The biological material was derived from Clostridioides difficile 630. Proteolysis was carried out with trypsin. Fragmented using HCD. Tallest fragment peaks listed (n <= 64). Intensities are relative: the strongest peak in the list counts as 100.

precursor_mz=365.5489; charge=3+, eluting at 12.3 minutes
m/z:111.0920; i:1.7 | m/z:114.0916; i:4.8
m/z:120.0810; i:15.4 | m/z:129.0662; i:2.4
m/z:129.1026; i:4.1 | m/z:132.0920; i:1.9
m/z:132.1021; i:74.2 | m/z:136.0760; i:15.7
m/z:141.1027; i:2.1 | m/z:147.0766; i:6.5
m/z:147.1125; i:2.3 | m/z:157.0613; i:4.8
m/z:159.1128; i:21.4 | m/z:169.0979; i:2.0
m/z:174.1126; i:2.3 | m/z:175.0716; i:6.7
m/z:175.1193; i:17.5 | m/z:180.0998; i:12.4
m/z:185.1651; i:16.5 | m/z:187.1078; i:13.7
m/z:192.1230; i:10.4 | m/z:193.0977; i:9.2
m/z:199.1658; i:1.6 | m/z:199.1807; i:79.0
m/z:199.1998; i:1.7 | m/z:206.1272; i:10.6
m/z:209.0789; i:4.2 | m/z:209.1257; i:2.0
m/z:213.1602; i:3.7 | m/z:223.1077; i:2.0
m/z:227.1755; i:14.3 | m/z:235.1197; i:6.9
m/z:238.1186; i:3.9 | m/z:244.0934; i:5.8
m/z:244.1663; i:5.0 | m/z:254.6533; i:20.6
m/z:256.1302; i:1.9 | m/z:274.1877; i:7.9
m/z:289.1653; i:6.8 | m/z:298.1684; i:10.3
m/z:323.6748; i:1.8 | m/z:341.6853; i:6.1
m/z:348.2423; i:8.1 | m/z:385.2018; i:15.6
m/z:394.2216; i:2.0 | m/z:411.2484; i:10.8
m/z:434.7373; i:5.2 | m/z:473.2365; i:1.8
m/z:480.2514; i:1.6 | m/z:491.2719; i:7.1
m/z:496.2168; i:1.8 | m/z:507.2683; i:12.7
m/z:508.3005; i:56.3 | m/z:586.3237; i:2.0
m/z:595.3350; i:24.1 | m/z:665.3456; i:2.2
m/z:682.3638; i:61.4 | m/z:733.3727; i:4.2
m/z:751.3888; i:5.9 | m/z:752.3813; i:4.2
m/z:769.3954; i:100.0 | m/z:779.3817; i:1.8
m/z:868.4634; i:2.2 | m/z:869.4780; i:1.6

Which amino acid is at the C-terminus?
The residue is arginine (R).

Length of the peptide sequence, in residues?
10 residues long.

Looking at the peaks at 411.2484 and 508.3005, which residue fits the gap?
Delta = 97.0521; match: proline (P) (residue mass 97.0528).

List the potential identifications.
LIVSSSPHVR - confident

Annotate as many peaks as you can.
  175.1193 y1+ +R
  274.1877 y2+ +V
  411.2484 y3+ +H
  206.1272 y3++
  508.3005 y4+ +P
  254.6533 y4++
  595.3350 y5+ +S
  298.1684 y5++
  682.3638 y6+ +S
  341.6853 y6++
  769.3954 y7+ +S
  385.2018 y7++
  868.4634 y8+ +V
  434.7373 y8++
  227.1755 b2+ +LI
  394.2216 y3-NH3+
  289.1653 y5-H2O++
  751.3888 y7-H2O+
  199.1807 a2+
  147.0766 internal-SS-CO
  157.0613 internal-SS-H2O
  159.1128 internal-VS-CO
  169.0979 internal-VS-H2O
  175.0716 internal-SS
  185.1651 internal-IV-CO
  187.1078 internal-VS
  213.1602 internal-IV
  235.1197 internal-PH

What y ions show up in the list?
y1, y2, y3, y4, y5, y6, y7 and y8.

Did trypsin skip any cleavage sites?
No.